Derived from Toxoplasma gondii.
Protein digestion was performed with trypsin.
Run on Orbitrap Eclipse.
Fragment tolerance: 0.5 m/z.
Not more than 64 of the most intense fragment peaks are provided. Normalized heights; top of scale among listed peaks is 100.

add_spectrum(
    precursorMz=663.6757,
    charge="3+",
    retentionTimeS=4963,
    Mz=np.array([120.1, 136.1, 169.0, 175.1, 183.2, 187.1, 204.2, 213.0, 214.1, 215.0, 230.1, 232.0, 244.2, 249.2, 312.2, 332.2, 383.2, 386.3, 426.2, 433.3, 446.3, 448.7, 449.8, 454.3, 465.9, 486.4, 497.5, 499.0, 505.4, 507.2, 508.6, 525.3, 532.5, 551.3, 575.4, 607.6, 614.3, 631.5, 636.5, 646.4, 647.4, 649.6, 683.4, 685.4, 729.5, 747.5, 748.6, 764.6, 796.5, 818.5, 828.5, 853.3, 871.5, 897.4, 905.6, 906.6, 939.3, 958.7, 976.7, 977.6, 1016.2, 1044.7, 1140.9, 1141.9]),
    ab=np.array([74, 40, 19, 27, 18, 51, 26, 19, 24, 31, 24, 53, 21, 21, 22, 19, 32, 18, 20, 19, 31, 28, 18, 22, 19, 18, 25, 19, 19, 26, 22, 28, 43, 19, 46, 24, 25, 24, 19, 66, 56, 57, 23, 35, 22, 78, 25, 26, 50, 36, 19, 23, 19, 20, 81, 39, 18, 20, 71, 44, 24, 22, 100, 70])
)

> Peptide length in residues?
21 residues in total.

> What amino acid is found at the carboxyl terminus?
R = arginine.

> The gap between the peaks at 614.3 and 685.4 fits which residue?
Difference 71.1, in line with alanine (A) (residue mass 71.0).

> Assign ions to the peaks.
ion	m/z
y1 +R	175.1
y4 +ASL	446.3
y5 +E	575.4
y6 +A	646.4
y7 +T	747.5
y8 +A	818.5
y9 +S	905.6
y10 +A	976.7
b2 +AC(+57.02)	232.0
b6	614.3
b7 +A	685.4
b11^2+	507.2
y7-H2O	729.5
b2-H2O	214.1
b5-H2O	525.3
a2	204.2
y7 13C	748.6
y9 13C	906.6
y10 13C	977.6

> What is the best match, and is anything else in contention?
1) AC(+57.02)PLTAAAASVASATAEASLR: 0.99